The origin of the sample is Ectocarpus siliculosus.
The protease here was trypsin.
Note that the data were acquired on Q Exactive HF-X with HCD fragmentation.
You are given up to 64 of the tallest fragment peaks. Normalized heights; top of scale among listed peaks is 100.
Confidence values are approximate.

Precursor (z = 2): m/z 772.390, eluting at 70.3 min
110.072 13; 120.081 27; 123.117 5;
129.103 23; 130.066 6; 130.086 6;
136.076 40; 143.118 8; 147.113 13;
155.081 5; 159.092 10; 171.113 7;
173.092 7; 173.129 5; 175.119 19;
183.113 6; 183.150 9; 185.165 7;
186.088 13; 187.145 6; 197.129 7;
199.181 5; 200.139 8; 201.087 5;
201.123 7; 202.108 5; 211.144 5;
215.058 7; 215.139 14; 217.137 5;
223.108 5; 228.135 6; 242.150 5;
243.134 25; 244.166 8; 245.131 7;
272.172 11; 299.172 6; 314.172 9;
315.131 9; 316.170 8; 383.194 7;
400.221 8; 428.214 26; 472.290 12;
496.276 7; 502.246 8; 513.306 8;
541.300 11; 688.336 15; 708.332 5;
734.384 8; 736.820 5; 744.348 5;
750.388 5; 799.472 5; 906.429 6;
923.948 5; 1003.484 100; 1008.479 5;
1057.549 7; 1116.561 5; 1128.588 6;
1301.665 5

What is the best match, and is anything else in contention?
#1 LEANIPGDFDSLPR | almost certain

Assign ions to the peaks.
120.08 immonium F
155.08 PG internal
173.09 EA-CO internal
173.13 SL-CO internal
175.12 y(1)
183.11 SL-H2O internal
183.15 IP-CO internal
186.09 AN internal
200.14 NI-CO internal
201.09 EA internal
201.12 SL internal
211.14 IP internal
215.14 a(2)
228.14 NI internal
243.13 b(2)
272.17 y(2)
299.17 ANI internal
314.17 b(3)
315.13 EAN internal
383.19 IPGD internal
400.22 a(4)
428.21 b(4)
472.29 y(4)
502.25 y(9)²⁺
513.31 a(5)
541.30 b(5)
734.38 y(6)
906.43 y(8)
1003.48 y(9)
1116.56 y(10)